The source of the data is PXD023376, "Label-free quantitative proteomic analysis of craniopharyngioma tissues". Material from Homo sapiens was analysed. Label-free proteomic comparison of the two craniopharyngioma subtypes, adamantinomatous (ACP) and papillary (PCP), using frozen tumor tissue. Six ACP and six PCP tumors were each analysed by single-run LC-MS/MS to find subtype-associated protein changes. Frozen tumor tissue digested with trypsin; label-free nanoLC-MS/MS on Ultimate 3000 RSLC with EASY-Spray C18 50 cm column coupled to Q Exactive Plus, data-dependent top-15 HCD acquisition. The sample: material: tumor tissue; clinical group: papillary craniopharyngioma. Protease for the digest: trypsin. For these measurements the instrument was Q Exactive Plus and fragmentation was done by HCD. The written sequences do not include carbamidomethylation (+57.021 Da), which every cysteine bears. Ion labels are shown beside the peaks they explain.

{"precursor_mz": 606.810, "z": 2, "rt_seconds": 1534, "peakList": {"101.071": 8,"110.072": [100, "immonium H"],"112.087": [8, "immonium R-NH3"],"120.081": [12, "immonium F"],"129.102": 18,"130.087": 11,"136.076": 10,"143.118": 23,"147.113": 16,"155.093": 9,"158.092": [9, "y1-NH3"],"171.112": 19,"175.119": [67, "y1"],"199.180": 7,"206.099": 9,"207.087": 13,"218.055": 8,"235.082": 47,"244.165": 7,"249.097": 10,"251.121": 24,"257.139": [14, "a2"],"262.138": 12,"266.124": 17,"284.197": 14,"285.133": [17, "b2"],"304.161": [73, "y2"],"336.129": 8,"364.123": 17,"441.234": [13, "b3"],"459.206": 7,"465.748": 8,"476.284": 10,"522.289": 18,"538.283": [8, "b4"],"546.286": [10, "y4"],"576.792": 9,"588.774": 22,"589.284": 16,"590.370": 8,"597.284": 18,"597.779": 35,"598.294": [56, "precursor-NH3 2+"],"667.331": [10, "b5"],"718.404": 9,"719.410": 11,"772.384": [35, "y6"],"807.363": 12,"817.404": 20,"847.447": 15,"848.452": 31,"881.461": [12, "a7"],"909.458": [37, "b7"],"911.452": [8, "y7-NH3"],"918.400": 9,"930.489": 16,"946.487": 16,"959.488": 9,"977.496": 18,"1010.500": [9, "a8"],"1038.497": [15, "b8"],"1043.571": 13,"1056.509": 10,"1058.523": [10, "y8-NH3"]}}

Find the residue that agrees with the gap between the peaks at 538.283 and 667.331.
gap=129.048; residue=glutamate (E); residue mass=129.043

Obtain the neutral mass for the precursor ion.
It comes to 1211.605 Da, via (m/z − 1.00728) × 2.

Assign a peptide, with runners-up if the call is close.
HFRPELEER
P(correct): 0.99
Likely also present: AVLIDKDQSPK/2 at m/z 607.34, with y1 147.113, b2 171.112, y2 244.165, b3 284.197, y7 817.404, y8 930.489, y9 1043.571